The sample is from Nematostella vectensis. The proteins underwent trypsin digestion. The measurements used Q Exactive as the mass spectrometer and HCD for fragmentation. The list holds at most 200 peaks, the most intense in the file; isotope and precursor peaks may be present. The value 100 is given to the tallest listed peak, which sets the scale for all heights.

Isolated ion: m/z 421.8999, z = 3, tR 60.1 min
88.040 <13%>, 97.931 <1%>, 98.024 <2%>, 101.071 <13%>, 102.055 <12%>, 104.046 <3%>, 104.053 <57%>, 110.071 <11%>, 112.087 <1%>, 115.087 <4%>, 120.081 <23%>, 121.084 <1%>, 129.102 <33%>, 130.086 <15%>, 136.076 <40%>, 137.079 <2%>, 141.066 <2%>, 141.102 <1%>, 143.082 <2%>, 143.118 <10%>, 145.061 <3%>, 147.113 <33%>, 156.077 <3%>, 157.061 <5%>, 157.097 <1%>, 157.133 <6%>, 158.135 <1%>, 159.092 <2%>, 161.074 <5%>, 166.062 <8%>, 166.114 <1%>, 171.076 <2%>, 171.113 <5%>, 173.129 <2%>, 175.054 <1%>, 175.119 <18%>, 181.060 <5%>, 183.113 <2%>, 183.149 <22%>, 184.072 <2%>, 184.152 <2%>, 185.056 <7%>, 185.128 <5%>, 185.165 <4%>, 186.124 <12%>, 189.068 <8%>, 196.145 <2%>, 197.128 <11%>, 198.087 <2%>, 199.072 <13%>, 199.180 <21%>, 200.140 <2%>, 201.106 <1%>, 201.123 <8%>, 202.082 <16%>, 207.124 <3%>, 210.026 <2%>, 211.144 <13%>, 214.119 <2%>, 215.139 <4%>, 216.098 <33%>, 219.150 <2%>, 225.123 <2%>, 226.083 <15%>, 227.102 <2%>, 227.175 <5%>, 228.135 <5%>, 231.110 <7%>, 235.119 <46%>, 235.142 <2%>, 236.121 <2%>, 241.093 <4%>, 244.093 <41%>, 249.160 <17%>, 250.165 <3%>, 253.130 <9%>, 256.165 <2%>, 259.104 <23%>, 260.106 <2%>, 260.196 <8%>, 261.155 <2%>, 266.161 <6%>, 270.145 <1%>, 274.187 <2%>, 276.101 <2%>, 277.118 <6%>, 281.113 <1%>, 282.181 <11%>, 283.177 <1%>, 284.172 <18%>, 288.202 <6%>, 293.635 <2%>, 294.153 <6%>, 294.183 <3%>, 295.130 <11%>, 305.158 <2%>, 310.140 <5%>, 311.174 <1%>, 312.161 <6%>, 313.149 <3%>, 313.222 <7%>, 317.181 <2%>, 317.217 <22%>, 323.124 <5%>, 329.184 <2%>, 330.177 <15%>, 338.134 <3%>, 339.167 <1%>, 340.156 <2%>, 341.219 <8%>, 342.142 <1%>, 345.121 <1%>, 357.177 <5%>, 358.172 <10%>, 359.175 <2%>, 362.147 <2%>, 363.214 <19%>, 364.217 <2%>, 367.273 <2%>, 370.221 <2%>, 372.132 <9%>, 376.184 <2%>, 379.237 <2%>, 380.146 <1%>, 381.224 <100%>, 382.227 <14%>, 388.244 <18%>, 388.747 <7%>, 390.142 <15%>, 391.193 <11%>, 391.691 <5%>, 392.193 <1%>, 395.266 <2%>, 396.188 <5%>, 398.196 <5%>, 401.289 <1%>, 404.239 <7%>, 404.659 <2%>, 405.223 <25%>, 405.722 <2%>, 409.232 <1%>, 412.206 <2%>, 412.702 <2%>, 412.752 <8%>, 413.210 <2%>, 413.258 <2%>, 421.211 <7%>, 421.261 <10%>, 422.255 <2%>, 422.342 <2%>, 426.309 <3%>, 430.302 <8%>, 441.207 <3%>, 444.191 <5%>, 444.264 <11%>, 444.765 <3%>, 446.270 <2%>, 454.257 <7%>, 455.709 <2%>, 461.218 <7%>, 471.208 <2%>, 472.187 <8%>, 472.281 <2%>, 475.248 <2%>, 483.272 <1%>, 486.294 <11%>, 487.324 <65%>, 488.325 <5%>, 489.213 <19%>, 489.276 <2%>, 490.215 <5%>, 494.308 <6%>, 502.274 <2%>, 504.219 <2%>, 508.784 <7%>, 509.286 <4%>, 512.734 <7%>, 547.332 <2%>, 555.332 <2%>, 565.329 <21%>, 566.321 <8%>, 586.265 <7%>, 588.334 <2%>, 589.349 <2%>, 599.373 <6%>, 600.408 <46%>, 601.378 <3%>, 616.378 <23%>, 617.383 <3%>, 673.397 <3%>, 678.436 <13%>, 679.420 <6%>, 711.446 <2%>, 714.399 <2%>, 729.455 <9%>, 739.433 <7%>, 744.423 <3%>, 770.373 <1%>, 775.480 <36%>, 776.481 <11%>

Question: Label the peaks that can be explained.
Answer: y1 147.11; y2 284.17; y3 381.22; y4 494.31; y5(2+) 283.18; y7 775.48; y7(2+) 388.24; b2 189.07; b3 276.10; b4 390.14; b5 489.21; b6 586.27; y1-18 129.10; y1-17 130.09; y2-18 266.16; y3-18 363.21; b4-18 372.13; b5-17 472.19; a2 161.07; a4 362.15; a5 461.22; int. GSN-18 241.09; int. GSN 259.10; int. PLA 282.18; int. GSNV 358.17; int. PLAI 395.27; imm. M 104.05; imm. H 110.07; int. GSN isotope 260.11; int. GSNV isotope 359.18; y3-18 isotope 364.22; y3 isotope 382.23; y7(2+) isotope 388.75; b5 isotope 490.22; y7 isotope 776.48

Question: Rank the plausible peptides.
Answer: MGSNVPLAIPHK
Estimated confidence: confident, 99%
Not ruled out: nothing close
Probable second peptide in the scan: NEIGLGIK/2 at m/z 422.25, with b2 244.09; y2 260.20; y3 317.22; b3 357.18; y4 430.30; y5 487.32; y6 600.41; y7 729.46